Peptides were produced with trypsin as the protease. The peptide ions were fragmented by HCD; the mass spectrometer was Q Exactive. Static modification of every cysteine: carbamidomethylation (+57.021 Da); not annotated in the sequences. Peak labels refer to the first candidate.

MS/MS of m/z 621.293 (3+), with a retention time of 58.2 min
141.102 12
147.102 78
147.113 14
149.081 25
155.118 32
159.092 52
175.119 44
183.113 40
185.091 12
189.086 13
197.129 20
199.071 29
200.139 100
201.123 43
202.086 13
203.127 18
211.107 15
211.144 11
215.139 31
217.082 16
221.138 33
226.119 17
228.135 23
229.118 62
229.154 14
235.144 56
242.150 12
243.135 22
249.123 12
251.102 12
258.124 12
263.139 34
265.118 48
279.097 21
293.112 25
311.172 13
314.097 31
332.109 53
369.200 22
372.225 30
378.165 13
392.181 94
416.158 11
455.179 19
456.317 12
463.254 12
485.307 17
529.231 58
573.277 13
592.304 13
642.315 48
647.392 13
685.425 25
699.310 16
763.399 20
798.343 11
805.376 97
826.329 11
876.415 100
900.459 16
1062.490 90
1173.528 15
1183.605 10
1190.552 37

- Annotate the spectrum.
  175.12 = y(1)+ +R, 369.20 = y(3)+ +GH, 529.23 = y(4)+ +C, 265.12 = y(4)++, 642.32 = y(5)+ +L, 805.38 = y(6)+ +Y, 876.42 = y(7)+ +A, 1062.49 = y(8)+ +W, 1190.55 = y(9)+ +Q, 228.14 = b(2)+ +NL, 1173.53 = y(9)-NH3+, 211.11 = b(2)-NH3+, 200.14 = a(2)+, 314.10 = int DTD-H2O, 332.11 = int DTD, 159.09 = W immonium

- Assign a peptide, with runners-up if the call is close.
  NLDTDLQWAYLCGHR
Probability correct: 99%

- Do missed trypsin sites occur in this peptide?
  Zero missed sites.

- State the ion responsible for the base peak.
  At m/z 876.415: y(7)+, corresponding to the last 7 residues (AYLCGHR), charge 1+.

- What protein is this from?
  Fructose-bisphosphate aldolase (MMYC01_201349, G0Z837), residues 291 to 305.

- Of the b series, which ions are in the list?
  b2.